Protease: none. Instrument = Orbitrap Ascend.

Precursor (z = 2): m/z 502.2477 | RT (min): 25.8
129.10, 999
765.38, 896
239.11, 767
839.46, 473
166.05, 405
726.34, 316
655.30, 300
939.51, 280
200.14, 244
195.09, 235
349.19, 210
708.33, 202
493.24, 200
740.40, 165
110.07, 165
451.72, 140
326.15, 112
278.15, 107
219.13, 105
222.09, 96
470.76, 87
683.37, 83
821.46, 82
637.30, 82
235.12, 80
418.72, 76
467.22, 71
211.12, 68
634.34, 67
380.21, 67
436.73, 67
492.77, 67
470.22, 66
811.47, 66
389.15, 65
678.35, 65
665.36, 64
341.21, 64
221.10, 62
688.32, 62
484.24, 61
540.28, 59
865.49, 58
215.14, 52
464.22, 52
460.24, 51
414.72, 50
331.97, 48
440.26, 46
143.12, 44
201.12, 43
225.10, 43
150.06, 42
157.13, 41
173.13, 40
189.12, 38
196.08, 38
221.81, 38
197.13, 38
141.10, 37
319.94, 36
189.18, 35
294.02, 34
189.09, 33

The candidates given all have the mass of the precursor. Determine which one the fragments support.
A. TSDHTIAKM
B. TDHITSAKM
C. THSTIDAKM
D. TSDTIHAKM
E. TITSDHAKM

The answer is C, THSTIDAKM.

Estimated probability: 0.99
Marked peaks:
* 110.07 = immonium H
* 150.06 = y1
* 189.09 = int. ST
* 197.13 = int. TI-H2O
* 200.14 = int. AK
* 211.12 = a2
* 215.14 = int. TI
* 221.10 = b2-H2O
* 225.10 = int. HS
* 239.11 = b2
* 278.15 = y2
* 326.15 = b3
* 349.19 = y3
* 418.72 = b8-H2O++
* 451.72 = y8++
* 464.22 = y4
* 540.28 = b5
* 637.30 = b6-H2O
* 655.30 = b6
* 678.35 = y6
* 708.33 = b7-H2O
* 726.34 = b7
* 765.38 = y7